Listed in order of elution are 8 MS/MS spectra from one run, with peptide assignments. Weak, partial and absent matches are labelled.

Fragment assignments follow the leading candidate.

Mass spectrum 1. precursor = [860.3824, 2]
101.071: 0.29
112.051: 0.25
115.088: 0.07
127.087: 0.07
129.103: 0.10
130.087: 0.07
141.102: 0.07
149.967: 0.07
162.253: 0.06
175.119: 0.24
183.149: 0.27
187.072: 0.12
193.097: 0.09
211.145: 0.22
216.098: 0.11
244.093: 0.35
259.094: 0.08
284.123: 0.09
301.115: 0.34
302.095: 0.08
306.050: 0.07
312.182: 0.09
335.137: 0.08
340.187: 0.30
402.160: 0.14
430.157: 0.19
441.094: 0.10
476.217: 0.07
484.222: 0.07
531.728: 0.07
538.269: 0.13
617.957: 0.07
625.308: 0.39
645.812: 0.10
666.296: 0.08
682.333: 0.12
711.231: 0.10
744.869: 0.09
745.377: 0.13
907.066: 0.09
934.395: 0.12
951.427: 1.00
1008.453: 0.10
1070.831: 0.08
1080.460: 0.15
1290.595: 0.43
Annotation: a1 = 101.071; y1 = 175.119; internal PL-CO = 183.149; internal GE = 187.072; internal PL = 211.145; a2 = 216.098; b2 = 244.093; internal GEP = 284.123; b3 = 301.115; y2 = 312.182; internal EPL = 340.187; a4 = 402.160; b4 = 430.157; y8^2 = 476.217; y9-H2O^2 = 531.728; y4 = 538.269; y5 = 625.308; y11^2 = 645.812; y8-NH3 = 934.395; y8 = 951.427; y9 = 1080.460; y11 = 1290.595
Peptide call: (cam)-ADGEPLEPNDSPEHR (0.70)

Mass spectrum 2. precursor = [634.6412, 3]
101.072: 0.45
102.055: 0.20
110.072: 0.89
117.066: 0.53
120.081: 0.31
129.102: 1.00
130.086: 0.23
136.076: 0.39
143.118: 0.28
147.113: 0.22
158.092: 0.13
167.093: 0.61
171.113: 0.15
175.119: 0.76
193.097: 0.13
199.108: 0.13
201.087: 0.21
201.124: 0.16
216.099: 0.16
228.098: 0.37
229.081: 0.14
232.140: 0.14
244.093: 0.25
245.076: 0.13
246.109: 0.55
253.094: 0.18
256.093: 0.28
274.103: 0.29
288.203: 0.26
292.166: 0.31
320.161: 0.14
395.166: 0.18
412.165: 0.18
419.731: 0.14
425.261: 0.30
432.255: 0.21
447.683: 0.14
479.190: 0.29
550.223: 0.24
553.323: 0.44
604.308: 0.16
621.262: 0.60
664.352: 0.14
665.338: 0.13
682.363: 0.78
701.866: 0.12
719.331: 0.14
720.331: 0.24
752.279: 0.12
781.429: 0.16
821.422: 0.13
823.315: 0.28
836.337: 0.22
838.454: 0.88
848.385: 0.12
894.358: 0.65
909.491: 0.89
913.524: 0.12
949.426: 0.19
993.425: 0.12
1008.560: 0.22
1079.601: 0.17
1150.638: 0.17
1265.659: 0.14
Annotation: immonium Q = 101.072; immonium E = 102.055; immonium H = 110.072; a1 = 117.066; internal AV-CO = 143.118; y1-NH3 = 158.092; internal AV = 171.113; y1 = 175.119; a2 = 246.109; internal HD = 253.094; b2-H2O = 256.093; b2 = 274.103; y2 = 288.203; internal EQH = 395.166; b7^2 = 412.165; y7^2 = 419.731; y3 = 425.261; b8^2 = 447.683; internal PEHD = 479.190; internal PEHDA = 550.223; y4 = 553.323; internal PEHDAA = 621.262; y5-H2O = 664.352; y5-NH3 = 665.338; y5 = 682.363; y13^2 = 701.866; b6 = 752.279; y6 = 781.429; y7-NH3 = 821.422; b7 = 823.315; y7 = 838.454; b8 = 894.358; y8 = 909.491; b9 = 993.425; y9 = 1008.560; y10 = 1079.601; y11 = 1150.638; y12 = 1265.659
Peptide call: (cam)-SEPEHDAAVAGVEQHIR (0.70)

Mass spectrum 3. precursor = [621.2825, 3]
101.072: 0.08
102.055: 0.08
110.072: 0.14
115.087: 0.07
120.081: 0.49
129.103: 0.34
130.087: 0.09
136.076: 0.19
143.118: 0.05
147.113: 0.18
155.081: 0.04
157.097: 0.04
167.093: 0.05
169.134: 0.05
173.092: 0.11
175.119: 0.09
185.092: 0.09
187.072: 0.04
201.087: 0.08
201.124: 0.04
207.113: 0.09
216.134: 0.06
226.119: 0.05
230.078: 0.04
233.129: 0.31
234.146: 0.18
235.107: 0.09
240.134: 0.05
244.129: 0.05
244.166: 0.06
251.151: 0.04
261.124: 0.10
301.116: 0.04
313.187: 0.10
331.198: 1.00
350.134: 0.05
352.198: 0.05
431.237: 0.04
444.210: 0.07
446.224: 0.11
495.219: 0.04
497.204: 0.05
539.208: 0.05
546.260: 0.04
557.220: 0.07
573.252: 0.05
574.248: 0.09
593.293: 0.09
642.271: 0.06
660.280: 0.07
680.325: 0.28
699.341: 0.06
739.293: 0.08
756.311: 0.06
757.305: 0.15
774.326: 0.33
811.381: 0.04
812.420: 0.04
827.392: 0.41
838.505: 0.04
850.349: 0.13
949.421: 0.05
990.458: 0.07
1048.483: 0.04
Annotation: immonium E = 102.055; immonium F = 120.081; y1-H2O = 129.103; y1-NH3 = 130.087; immonium Y = 136.076; y1 = 147.113; y3-H2O^2 = 157.097; a2 = 173.092; internal PS = 185.092; b2 = 201.087; internal FS-CO = 207.113; y2-H2O = 216.134; internal PY-CO = 233.129; y2 = 234.146; internal FS = 235.107; internal KD = 244.129; internal PY = 261.124; y3-H2O = 313.187; y3 = 331.198; internal SFD = 350.134; b4 = 444.210; y4 = 446.224; internal FSFD = 497.204; b5 = 573.252; y5 = 593.293; b6-H2O = 642.271; b6 = 660.280; y6 = 680.325; b7-H2O = 756.311; b7-NH3 = 757.305; b7 = 774.326; y7 = 827.392; y8 = 990.458
Peptide call: AEKDESNPYFSFDPSK picked at isotope +1 (0.99)
Modifications: none
Bond coverage: 13 of 15

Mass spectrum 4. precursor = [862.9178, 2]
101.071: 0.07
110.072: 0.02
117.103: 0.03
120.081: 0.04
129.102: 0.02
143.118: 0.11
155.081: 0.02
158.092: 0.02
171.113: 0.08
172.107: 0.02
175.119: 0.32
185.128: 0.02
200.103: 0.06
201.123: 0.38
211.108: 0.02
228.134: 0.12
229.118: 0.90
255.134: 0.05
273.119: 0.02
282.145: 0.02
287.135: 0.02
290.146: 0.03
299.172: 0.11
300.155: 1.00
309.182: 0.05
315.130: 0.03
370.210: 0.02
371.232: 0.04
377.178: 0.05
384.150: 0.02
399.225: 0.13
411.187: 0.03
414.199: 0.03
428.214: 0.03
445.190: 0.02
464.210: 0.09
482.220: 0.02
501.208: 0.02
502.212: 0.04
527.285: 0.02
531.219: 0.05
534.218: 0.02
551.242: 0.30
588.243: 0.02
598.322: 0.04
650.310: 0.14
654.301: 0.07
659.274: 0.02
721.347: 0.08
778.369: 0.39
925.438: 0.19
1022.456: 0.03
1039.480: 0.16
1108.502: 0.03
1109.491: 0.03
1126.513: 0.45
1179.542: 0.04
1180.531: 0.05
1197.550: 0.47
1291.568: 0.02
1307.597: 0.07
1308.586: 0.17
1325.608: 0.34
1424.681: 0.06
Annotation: immonium Q = 101.071; immonium F = 120.081; internal AV-CO = 143.118; y1-NH3 = 158.092; internal AV = 171.113; internal QA-CO = 172.107; y1 = 175.119; internal LA = 185.128; internal QA = 200.103; a2 = 201.123; b2-H2O = 211.108; internal VQ = 228.134; b2 = 229.118; y2-NH3 = 273.119; b3-H2O = 282.145; internal QAS = 287.135; y2 = 290.146; internal AVQ = 299.172; b3 = 300.155; internal AVQA = 370.210; a4 = 371.232; y3 = 377.178; b4 = 399.225; y4 = 464.210; b5 = 527.285; y5-NH3 = 534.218; y5 = 551.242; b6 = 598.322; y6 = 650.310; y13-H2O^2 = 654.301; y7 = 721.347; y8 = 778.369; y9 = 925.438; y10-NH3 = 1022.456; y10 = 1039.480; y11-H2O = 1108.502; y11-NH3 = 1109.491; y11 = 1126.513; y12-H2O = 1179.542; y12-NH3 = 1180.531; y12 = 1197.550; y13-H2O = 1307.597; y13-NH3 = 1308.586; y13 = 1325.608; y14 = 1424.681
Peptide call: DLAVQASNFGAVSSSDR picked at isotope +1 (0.99)
Modifications: none
Bond coverage: 15 of 16

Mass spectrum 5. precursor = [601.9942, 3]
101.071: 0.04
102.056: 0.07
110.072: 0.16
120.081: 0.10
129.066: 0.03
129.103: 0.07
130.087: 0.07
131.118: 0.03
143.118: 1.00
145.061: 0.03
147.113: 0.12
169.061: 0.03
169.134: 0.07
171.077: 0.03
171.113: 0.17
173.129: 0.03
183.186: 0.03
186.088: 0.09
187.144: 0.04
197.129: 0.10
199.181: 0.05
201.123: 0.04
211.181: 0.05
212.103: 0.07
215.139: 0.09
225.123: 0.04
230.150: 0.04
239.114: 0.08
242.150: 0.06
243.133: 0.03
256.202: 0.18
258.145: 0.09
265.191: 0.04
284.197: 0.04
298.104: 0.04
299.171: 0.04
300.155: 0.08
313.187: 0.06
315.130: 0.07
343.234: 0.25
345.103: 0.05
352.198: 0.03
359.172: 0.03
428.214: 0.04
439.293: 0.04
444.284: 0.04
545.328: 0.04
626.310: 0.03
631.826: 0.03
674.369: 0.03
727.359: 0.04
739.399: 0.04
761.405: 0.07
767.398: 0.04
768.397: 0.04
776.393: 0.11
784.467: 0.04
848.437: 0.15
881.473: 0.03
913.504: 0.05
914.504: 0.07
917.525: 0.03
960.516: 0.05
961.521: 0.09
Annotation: immonium Q = 101.071; immonium E = 102.056; y1-H2O = 129.103; y1-NH3 = 130.087; a2 = 143.118; y1 = 147.113; internal PV-CO = 169.134; b2 = 171.113; internal LS-CO = 173.129; internal GQ = 186.088; internal PV = 197.129; internal LS = 201.123; internal IE-CO = 215.139; internal IE-H2O = 225.123; internal IE = 243.133; internal IGQ = 299.171; b3 = 300.155; internal GQE = 315.130; y3 = 343.234; internal EIGQ = 428.214; y4 = 444.284; y5 = 545.328; y6 = 674.369; b7 = 727.359; y7 = 761.405; y8 = 848.437; y9 = 961.521
Peptide call: GIEIGQEILSSETTPVK picked at isotope +3 (0.99)
Modifications: none
Bond coverage: 11 of 16

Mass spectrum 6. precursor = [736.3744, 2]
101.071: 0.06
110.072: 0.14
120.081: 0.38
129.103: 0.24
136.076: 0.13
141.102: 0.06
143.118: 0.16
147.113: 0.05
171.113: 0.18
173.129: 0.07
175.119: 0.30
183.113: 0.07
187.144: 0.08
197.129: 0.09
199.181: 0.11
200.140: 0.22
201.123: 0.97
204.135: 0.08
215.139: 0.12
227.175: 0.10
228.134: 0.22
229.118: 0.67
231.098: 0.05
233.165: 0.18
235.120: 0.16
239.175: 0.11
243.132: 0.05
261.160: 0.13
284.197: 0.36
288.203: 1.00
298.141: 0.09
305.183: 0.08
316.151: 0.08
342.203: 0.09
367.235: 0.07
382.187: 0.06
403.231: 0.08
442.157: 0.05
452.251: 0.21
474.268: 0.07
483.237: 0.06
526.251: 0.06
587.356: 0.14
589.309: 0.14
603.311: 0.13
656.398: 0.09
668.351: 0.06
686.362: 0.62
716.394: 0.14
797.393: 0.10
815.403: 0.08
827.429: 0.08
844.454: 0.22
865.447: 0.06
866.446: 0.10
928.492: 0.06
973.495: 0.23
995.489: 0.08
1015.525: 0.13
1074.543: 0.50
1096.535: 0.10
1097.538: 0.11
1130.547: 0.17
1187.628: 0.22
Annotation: no ion series assigned
Peptide call: no peptide assigned

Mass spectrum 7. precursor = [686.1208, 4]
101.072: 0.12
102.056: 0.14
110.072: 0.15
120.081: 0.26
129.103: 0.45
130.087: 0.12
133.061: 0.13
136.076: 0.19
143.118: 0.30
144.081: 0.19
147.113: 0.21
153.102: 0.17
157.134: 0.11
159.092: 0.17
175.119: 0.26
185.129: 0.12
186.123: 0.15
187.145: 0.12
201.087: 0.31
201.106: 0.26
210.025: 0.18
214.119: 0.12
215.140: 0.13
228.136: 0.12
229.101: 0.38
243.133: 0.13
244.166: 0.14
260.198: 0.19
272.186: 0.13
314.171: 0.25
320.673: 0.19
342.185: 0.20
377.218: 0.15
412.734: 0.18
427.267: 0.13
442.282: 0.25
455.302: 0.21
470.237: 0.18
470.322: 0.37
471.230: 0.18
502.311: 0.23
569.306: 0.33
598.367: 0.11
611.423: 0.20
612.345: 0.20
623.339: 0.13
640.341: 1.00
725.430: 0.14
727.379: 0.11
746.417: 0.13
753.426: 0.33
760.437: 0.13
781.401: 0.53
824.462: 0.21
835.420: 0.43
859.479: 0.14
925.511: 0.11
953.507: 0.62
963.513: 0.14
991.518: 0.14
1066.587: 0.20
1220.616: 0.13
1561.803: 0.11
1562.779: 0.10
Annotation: immonium Q = 101.072; immonium E = 102.056; y1-H2O = 129.103; y1-NH3 = 130.087; immonium Y = 136.076; y1 = 147.113; internal AI-CO = 157.134; internal AI = 185.129; internal AE = 201.087; internal PM-CO = 201.106; internal EL-CO = 215.140; internal PM = 229.101; internal EL = 243.133; y2 = 260.198; internal IAE = 314.171; b6^2 = 320.673; internal LPM = 342.185; b7^2 = 377.218; b8^2 = 412.734; b4 = 470.237; internal PMIE = 471.230; b5 = 569.306; a6 = 612.345; y5 = 623.339; b6 = 640.341; a7 = 725.430; internal PMIEQK = 727.379; b7 = 753.426; y13^2 = 781.401; b8 = 824.462; y7 = 835.420; a9 = 925.511; b9 = 953.507; y8 = 963.513; b10 = 1066.587; y10 = 1220.616; y13 = 1561.803
Peptide call: RSPEVAIAELLPMIEQKPDAYELK picked at isotope +1 (0.99)
Modifications: none
Bond coverage: 14 of 23

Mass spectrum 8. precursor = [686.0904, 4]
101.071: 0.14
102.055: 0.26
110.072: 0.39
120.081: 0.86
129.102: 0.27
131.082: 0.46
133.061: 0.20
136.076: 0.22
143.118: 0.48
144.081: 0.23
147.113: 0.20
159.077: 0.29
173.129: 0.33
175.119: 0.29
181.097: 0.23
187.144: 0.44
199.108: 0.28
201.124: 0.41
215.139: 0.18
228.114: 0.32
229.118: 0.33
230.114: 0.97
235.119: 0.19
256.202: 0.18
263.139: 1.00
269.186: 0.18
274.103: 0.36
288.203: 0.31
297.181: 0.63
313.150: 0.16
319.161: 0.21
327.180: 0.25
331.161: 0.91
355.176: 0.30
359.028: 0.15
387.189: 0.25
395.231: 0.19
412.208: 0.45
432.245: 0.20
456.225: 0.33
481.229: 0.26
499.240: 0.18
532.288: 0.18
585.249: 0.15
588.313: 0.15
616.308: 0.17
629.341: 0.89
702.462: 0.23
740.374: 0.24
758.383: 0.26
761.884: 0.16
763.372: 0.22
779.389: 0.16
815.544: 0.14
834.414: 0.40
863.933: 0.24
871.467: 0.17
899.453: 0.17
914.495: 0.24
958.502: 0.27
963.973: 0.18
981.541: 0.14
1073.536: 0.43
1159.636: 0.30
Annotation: immonium E = 102.055; immonium H = 110.072; immonium F = 120.081; y1-H2O = 129.102; a2 = 131.082; y1 = 147.113; b2 = 159.077; y3 = 319.161; y4 = 432.245; b6-H2O = 585.249; y10^2 = 588.313; y13^2 = 761.884; y15^2 = 863.933; y16^2 = 899.453; y17^2 = 963.973; y9 = 981.541
Peptide call: SAEDLSLVEAGFFAEH(cam)GIEIHLGDK (0.30); alternatively SAEDLSLVEAGFFAEHGIEIH(cam)LGDK (0.10)
Too few site-determining ions to place the modification firmly.

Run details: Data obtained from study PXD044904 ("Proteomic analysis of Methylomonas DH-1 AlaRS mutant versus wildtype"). Sample from Methylomonas sp. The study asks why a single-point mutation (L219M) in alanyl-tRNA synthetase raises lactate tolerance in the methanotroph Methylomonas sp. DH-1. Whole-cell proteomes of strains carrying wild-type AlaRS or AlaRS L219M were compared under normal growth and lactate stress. Conditions of this sample: strain: DH-1; material: cells; medium: nitrate mineral salts medium with 20% methane. Digestion was done with trypsin. Spectra were recorded on Q Exactive Plus using HCD fragmentation.